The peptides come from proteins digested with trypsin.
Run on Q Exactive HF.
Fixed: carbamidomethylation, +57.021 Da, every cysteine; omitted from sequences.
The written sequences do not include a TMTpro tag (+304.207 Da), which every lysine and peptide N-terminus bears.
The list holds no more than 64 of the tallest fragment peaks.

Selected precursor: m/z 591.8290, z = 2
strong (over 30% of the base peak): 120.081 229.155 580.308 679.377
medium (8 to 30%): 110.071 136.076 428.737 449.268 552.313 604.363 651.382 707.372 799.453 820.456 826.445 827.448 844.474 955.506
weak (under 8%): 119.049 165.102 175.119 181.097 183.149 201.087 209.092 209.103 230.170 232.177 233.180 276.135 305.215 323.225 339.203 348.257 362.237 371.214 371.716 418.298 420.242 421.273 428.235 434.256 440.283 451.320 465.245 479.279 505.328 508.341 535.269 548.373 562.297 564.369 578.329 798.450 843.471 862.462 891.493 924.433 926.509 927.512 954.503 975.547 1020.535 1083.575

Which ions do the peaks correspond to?
229.155 = y2, 362.237 = b1, 449.268 = b2, 580.308 = b3, 679.377 = b4, 826.445 = b5, 954.503 = b6, 339.203 = y3-H2O, 562.297 = b3-H2O, 421.273 = a2, 552.313 = a3, 651.382 = a4, 798.450 = a5, 926.509 = a6, 276.135 = internal FQ, 120.081 = immonium F, 305.215 = tag ion

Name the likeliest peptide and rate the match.
GSMVFQPL
P(correct): 98%
Competing matches: -